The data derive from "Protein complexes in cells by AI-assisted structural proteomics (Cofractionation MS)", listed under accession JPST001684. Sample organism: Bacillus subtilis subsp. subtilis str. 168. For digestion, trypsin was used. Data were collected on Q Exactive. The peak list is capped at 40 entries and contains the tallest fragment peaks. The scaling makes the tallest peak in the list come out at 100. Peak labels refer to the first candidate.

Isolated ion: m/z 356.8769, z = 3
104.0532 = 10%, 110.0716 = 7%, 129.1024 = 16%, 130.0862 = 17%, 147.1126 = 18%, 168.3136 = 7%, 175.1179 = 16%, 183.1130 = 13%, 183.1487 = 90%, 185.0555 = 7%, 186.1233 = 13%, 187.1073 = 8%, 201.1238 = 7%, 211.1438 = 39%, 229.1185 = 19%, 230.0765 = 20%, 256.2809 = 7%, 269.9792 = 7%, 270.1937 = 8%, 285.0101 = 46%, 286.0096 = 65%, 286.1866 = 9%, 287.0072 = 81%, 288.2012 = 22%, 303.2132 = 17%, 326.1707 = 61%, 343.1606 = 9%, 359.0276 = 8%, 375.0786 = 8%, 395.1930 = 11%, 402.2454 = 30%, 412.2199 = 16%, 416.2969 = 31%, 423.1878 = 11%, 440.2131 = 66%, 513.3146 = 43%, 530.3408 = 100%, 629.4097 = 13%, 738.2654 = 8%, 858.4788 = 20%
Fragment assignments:
  147.1126 y1 +K
  303.2132 y2 +R
  416.2969 y3 +I
  530.3408 y4 +N
  629.4097 y5 +V
  858.4788 y7 +DN
  211.1438 b2 +PL
  326.1707 b3 +D
  440.2131 b4 +N
  129.1024 y1-18
  130.0862 y1-17
  286.1866 y2-17
  513.3146 y4-17
  423.1878 b4-17
  183.1487 a2
  412.2199 a4
  201.1238 internal LD-28
  229.1185 internal LD
  230.0765 internal DN
  270.1937 internal IR
  343.1606 internal LDN
Match: PLDNVNIRK - near certain
Modifications: none; Formula: C46H81N15O14; Precursor error: +0.1 ppm; Intensity explained: 63%; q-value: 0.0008; Organism: Bacillus subtilis; Order not shown by the fragments: P1-L2